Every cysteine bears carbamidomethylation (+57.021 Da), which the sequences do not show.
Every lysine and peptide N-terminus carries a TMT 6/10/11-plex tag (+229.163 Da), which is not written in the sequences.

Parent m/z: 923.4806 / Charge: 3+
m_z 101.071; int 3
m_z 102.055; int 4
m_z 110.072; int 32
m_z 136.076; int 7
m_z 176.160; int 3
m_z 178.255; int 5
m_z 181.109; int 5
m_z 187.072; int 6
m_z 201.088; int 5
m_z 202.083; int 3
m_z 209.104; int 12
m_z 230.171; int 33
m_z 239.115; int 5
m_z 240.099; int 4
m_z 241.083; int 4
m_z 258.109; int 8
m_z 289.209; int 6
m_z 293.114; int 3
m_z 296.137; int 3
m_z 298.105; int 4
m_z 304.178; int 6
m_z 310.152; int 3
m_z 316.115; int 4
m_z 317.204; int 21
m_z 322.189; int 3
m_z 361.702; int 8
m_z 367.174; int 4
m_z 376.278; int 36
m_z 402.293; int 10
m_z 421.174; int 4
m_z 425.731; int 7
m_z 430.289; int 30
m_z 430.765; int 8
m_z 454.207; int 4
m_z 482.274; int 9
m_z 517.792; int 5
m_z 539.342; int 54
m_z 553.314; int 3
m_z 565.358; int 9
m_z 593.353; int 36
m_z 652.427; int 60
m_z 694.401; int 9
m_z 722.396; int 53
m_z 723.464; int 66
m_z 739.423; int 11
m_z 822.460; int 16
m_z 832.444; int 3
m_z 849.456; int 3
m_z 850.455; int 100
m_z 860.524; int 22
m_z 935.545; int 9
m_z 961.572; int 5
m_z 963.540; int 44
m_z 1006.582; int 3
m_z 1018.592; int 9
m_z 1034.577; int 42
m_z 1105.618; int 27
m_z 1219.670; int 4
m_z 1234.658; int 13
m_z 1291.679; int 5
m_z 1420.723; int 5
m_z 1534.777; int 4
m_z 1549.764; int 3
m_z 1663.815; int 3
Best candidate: SLYEQLAAEGEENSGTHALYK (99%)
Calculated monoisotopic mass: 2767.4070 Da; Explained intensity: 93%; Cleavages seen: 20 of 20; Taxon: Desulfitobacterium hafniense; Precursor neutral mass: 2767.420 Da
Matched peaks: {"101.071": "Imm-Q", "102.055": "Imm-E", "110.072": "Imm-H", "136.076": "Imm-Y", "181.109": "int. HA-CO", "187.072": "int. EG", "201.088": "int. AE", "202.083": "int. NS", "209.104": "int. HA", "230.171": "cleaved tag", "239.115": "int. TH", "240.099": "int. EQ-H2O", "258.109": "int. EQ", "289.209": "a1", "293.114": "int. YE", "296.137": "int. GTH", "298.105": "int. EGE-H2O", "310.152": "int. THA", "316.115": "int. EGE", "317.204": "b1", "322.189": "int. HAL", "367.174": "int. GTHA", "376.278": "y1", "402.293": "a2", "421.174": "int. YEQ", "430.289": "b2", "430.765": "y5(2+)", "539.342": "y2", "553.314": "y8(2+)", "565.358": "a3", "593.353": "b3", "652.427": "y3", "694.401": "a4", "722.396": "b4", "723.464": "y4", "822.460": "a5", "832.444": "b5-H2O", "850.455": "b5", "860.524": "y5", "935.545": "a6", "961.572": "y6", "963.540": "b6", "1006.582": "a7", "1018.592": "y7", "1034.577": "b7", "1105.618": "b8", "1219.670": "y9", "1234.658": "b9", "1291.679": "b10", "1420.723": "b11", "1534.777": "y12", "1549.764": "b12", "1663.815": "b13"}

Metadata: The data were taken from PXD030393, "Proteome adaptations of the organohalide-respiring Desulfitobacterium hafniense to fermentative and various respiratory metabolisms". Species of origin: Desulfitobacterium hafniense DCB-2. Sample details: strain: DCB-2; material: cells; extract: OFF-Gel peptide fraction; fraction: 02. Peptides were generated by digestion with trypsin. Mass spectrometer: Orbitrap Fusion Lumos. Fragmentation method: HCD.